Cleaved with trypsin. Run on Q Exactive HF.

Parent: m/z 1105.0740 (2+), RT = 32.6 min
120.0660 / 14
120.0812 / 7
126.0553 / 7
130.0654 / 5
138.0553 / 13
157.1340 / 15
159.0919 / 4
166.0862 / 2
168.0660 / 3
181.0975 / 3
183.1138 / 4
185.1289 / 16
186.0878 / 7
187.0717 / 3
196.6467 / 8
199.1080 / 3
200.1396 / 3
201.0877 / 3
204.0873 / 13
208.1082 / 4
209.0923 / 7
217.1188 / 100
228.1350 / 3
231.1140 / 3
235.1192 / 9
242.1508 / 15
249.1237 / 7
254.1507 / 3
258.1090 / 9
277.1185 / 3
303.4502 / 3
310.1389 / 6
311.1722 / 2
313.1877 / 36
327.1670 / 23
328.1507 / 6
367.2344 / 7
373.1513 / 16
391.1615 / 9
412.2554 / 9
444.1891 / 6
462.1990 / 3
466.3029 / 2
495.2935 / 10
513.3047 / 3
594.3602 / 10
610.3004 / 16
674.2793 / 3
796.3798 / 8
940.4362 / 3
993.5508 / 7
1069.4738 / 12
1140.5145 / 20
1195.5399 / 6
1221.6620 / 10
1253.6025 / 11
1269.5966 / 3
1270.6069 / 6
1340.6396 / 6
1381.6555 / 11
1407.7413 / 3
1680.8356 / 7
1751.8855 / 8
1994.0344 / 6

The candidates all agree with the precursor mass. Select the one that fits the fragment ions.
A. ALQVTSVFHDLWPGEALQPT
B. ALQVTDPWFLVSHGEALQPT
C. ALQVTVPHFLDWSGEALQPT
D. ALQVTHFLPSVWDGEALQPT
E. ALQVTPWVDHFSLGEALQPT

C, peptide ALQVTVPHFLDWSGEALQPT. b and y ions matched to peaks: 8 for A, 8 for B, 11 for C, 8 for D and 8 for E.

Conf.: 99%
Fragment matches: y2 (217.1188), b3 (313.1877), y3-H2O (327.1670), b2 (185.1289), int PHFLD (610.3004), a2 (157.1340), int LQ (242.1508), y1 (120.0660), b5-H2O (495.2935), b6-H2O (594.3602), b11 (1221.6620), b4 (412.2554), int PH (235.1192), int GEA (258.1090), b16 (1751.8855), int PHFLDW (796.3798), b9 (993.5508), b15 (1680.8356), F immonium (120.0812), y3-NH3 (328.1507), W immonium (159.0919), b5 (513.3047), int QV-CO (200.1396), b12 (1407.7413), int GE (187.0717), y2-H2O (199.1080), int EA (201.0877), int QV (228.1350)